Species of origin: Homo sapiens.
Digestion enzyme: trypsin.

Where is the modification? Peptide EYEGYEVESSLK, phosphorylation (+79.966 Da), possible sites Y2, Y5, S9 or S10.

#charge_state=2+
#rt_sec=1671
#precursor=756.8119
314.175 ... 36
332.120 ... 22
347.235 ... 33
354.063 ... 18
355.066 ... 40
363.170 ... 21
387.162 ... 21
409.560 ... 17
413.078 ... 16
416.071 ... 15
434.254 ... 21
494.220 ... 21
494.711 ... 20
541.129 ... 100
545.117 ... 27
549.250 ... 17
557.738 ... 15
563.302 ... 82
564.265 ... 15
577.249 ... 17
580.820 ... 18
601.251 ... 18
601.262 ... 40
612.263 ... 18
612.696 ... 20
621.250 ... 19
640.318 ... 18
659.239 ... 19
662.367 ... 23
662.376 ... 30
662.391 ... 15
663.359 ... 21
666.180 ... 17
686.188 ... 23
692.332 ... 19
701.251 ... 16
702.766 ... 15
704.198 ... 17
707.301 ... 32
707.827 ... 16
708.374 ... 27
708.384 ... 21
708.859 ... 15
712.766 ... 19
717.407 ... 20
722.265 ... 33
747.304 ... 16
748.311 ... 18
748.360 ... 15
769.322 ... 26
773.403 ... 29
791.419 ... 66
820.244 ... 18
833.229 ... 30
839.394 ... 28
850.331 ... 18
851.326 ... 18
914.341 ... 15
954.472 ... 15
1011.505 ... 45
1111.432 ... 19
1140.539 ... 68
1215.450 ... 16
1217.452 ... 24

y8 at 954.472, y9 at 1011.505 and y10 at 1140.539 will fit Y2 but will not fit Y5. A fit to y5 at 563.302, y7 at 791.419 and y10 at 1140.539 is obtained with Y2 and not with S9. Placement on Y2 fits y5 at 563.302, y7 at 791.419 and y10 at 1140.539; placement on S10 does not. Modified at Y2: EY[Phospho]EGYEVESSLK.

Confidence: confident, 99%
Ion assignments: 347.235 is y3 +SLK | 434.254 is y4 +S | 563.302 is y5 +E | 662.376 is y6 +V | 791.419 is y7 +E | 954.472 is y8 +Y | 1011.505 is y9 +G | 1140.539 is y10 +E | 773.403 is y7-H2O | 355.066 is b2-H2O | 541.129 is b4-H2O | 704.198 is b5-H2O | 833.229 is b6-H2O | 707.827 is precursor-H3PO4++ | 748.311 is precursor-NH3++